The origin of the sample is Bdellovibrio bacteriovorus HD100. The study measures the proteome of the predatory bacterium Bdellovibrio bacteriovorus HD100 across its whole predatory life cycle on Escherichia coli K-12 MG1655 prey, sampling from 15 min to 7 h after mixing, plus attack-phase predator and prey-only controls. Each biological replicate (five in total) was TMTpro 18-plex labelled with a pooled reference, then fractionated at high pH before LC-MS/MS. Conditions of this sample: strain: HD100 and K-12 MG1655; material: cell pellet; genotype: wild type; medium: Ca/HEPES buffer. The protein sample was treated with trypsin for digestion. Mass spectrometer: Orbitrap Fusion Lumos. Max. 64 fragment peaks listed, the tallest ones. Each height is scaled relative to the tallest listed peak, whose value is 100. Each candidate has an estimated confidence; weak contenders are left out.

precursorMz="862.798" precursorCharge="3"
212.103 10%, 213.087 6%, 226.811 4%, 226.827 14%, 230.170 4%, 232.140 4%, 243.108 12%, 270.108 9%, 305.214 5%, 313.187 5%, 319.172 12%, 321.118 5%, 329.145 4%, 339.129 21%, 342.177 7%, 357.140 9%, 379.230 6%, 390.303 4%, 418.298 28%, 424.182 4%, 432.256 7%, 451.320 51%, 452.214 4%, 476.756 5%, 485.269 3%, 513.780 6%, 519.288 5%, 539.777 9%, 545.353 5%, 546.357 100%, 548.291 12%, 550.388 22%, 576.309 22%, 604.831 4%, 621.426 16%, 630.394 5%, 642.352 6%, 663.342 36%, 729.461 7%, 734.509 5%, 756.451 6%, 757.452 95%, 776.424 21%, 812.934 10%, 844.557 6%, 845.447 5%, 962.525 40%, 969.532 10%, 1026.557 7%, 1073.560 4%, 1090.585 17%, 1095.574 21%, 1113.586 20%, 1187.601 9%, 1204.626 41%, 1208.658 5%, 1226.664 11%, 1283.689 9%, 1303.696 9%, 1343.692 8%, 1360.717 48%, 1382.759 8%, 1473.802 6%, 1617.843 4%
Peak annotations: 546.36 [b2], 757.45 [b4], 1360.72 [y14], 1204.63 [y12], 962.53 [y10], 663.34 [y7], 418.30 [b1], 576.31 [y6], 1095.57 [b8-H2O], 776.42 [y8], 1113.59 [b8], 1090.59 [y11], 319.17 [y3], 243.11 [int(NQ)], 1226.66 [b9], 212.10 [int(PN)], 969.53 [b6], 270.11 [int(PDG)], 357.14 [int(PDGS)], 1283.69 [b10], 1187.60 [y12-NH3], 1303.70 [y13], 1382.76 [b11], 1343.69 [y14-NH3], 729.46 [a4], 432.26 [y4], 1026.56 [b7], 342.18 [int(VNQ)], 213.09 [int(PD)], 1473.80 [y15], 305.21 [whole tag], 519.29 [y5], 1208.66 [b9-H2O], 845.45 [y9-H2O], 1617.84 [y17], 424.18 [int(PNPD)], 1073.56 [y11-NH3], 390.30 [a1], 232.14 [y2]
Interpretation: [TMTpro]-LQPNPDGSIGVNQVSLSGSISGR, probability 0.99
Modifications: a TMTpro tag on the N-terminus | Share of listed intensity explained: 74% | Order not fixed by the main ion series: P3-N4, P5-D6, V14-S15, G22-R23